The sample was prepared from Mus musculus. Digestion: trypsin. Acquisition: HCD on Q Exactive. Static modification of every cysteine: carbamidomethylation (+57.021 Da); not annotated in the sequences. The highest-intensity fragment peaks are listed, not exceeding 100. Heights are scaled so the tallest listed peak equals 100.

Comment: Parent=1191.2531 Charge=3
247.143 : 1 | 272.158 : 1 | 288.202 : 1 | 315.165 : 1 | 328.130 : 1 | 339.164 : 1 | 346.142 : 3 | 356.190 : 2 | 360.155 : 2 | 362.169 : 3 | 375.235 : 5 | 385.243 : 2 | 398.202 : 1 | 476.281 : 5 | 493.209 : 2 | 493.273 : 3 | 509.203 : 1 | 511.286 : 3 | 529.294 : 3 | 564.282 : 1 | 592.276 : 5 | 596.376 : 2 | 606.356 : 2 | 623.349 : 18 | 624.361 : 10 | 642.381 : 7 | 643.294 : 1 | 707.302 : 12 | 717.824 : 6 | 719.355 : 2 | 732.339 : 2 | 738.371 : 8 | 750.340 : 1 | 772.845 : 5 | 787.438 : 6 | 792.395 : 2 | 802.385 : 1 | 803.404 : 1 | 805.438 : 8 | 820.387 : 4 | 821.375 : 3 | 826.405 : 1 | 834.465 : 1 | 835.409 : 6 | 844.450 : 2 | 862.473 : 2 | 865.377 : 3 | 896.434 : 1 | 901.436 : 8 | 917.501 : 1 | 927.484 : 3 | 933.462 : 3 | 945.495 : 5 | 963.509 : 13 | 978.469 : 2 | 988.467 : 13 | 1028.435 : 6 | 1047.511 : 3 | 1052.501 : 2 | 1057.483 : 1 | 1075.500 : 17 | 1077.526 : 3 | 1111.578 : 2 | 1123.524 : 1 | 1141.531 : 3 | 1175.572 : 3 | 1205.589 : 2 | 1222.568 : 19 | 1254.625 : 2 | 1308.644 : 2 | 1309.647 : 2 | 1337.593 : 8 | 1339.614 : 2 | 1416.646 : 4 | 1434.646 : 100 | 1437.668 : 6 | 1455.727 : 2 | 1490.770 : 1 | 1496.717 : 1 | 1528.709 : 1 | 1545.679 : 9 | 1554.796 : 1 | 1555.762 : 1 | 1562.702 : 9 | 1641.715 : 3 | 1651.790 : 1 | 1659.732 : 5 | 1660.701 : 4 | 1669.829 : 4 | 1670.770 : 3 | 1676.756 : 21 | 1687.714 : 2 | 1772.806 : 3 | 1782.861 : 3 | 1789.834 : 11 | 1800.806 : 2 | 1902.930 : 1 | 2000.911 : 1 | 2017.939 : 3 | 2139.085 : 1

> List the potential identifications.
EKGTLLYGTPTM(+15.99)FVDILNQPDFSSYDFTSIR - secure

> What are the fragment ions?
247.14 FV internal; 272.16 GTL internal; 288.20 y2; 315.17 b3; 328.13 PTM(+15.99)-18 internal; 346.14 PTM(+15.99) internal; 356.19 LNQ internal; 360.16 PDF internal; 362.17 FVD internal; 375.24 y3; 385.24 GTLL internal; 398.20 b4-18; 476.28 y4; 493.21 PTM(+15.99)F internal; 509.20 M(+15.99)FVD internal; 511.29 b5-18; 529.29 b5; 592.28 PTM(+15.99)FV internal; 623.35 y5; 624.36 b6-18; 642.38 b6; 707.30 PTM(+15.99)FVD internal; 717.82 y12(2+); 719.36 b13-18(2+); 738.37 y6; 772.85 y13-18(2+); 787.44 b7-18; 805.44 b7; 826.41 b15-18(2+); 834.47 a8; 835.41 b15(2+); 844.45 b8-18; 862.47 b8; 901.44 y7; 945.50 b9-18; 963.51 b9; 988.47 y8; 1057.48 y9-18; 1075.50 y9; 1123.52 y19-18(2+); 1175.57 b21(2+); 1222.57 y10; 1308.64 b12; 1309.65 b12+i; 1337.59 y11; 1416.65 y12-18; 1434.65 y12; 1455.73 b13; 1545.68 y13-17; 1554.80 b14; 1562.70 y13; 1651.79 b15-18; 1659.73 y14-17; 1669.83 b15; 1676.76 y14; 1772.81 y15-17; 1789.83 y15; 1902.93 y16; 2000.91 y17-17; 2017.94 y17

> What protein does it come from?
Medium-chain acyl-CoA ligase ACSF2, mitochondrial (Acsf2, Q8VCW8), residues 348 to 378.

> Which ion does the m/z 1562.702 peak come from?
The peak at m/z 1562.702 belongs to y13, i.e. the last 13 residues (QPDFSSYDFTSIR), charge 1+.